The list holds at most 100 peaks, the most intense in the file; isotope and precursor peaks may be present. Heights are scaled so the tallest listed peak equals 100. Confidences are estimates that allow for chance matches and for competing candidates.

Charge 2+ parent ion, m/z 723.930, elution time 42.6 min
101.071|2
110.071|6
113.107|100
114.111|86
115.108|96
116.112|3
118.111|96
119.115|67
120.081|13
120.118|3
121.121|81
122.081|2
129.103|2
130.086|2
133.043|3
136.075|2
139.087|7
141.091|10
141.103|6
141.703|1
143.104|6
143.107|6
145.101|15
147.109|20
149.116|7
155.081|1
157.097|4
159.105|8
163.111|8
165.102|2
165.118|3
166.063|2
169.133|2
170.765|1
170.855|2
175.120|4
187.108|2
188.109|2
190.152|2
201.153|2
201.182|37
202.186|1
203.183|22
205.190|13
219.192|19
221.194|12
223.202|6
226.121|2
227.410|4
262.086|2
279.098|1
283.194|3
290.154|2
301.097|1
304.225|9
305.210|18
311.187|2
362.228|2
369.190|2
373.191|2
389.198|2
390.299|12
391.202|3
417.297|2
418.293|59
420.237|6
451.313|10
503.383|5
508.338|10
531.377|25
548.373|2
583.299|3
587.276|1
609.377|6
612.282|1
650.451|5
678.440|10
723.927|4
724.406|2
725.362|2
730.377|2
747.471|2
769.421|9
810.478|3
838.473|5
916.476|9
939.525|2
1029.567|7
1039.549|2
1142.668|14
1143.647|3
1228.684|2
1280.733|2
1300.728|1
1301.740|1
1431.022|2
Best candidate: (+304.21)-LLFC(+57.02)TGK(+304.21), 65%; or (+304.21)-LIFC(+57.02)TGK(+304.21), 35%
These differ only by I and L, which have the same mass.
Ions assigned under the best match: 451.313 -> y1 | 508.338 -> y2 | 609.377 -> y3 | 769.421 -> y4 | 916.476 -> y5 | 1029.567 -> y6 | 418.293 -> b1 | 531.377 -> b2 | 678.440 -> b3 | 838.473 -> b4 | 939.525 -> b5 | 390.299 -> a1 | 503.383 -> a2 | 650.451 -> a3 | 810.478 -> a4 | 723.927 -> precursor^2 | 133.043 -> immonium C(cam) | 305.210 -> intact tag | 113.107 -> tag reporter | 114.111 -> tag reporter | 115.108 -> tag reporter | 116.112 -> tag reporter | 118.111 -> tag reporter | 119.115 -> tag reporter | 120.118 -> tag reporter | 121.121 -> tag reporter

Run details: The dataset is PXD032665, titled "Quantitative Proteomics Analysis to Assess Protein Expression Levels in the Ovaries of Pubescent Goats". Species sampled: Capra hircus. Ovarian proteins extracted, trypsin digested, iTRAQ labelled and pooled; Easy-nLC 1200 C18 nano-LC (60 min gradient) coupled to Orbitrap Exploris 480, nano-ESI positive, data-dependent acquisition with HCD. Recorded for this sample: strain: Anhui white goat; material: ovary; itraq mix: prepubertal and pubertal ovaries. Protein digestion was performed with trypsin.